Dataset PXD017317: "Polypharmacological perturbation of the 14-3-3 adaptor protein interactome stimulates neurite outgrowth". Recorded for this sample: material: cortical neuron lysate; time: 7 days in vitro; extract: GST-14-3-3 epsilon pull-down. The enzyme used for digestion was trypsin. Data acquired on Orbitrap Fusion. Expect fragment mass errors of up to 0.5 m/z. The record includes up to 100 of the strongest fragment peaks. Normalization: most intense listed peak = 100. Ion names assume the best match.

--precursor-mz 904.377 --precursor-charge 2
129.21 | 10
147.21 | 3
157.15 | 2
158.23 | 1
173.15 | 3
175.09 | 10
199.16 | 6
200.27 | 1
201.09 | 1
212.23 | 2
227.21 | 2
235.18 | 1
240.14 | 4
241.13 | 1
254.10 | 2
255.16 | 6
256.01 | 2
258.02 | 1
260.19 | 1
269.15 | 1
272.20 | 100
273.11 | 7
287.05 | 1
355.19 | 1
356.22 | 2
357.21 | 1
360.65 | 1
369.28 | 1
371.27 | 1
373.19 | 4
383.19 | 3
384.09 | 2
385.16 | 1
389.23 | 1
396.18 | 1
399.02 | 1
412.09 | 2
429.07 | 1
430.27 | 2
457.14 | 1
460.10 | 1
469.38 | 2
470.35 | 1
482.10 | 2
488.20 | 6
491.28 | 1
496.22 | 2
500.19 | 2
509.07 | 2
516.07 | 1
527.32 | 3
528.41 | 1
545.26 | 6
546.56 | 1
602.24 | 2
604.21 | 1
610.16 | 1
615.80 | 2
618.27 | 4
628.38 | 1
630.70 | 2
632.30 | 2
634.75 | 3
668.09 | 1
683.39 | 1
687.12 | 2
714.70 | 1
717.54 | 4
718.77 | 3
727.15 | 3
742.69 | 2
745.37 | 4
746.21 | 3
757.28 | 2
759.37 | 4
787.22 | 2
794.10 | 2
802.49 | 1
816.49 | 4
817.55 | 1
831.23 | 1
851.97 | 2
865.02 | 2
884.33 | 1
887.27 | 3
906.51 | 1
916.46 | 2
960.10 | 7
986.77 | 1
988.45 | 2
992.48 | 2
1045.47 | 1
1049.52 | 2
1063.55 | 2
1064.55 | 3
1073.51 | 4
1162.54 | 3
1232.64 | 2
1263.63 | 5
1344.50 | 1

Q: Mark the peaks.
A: 175.09 = y1 | 240.14 = b2-18 | 254.10 = y2-18 | 255.16 = y2-17 | 272.20 = y2 | 356.22 = b3-17 | 373.19 = b3 | 527.32 = b5-18 | 528.41 = b5-18+i | 545.26 = b5 | 602.24 = b12^2 | 618.27 = a6 | 745.37 = b7 | 759.37 = y7 | 816.49 = y8 | 817.55 = y8+i | 1063.55 = y10 | 1162.54 = y11 | 1263.63 = y12

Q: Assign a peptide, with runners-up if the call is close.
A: KEDGDTVC(cam)SGPGMSDPR
Match probability: 90%
Other contenders: none in contention

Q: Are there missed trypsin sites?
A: 1; cleavage was missed after K1.

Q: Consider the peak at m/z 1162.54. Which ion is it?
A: The peak at m/z 1162.54 belongs to y11, i.e. the last 11 residues (VCSGPGMSDPR), charge 1+.

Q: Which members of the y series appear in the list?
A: y1, y2, y7, y8, y10, y11 and y12.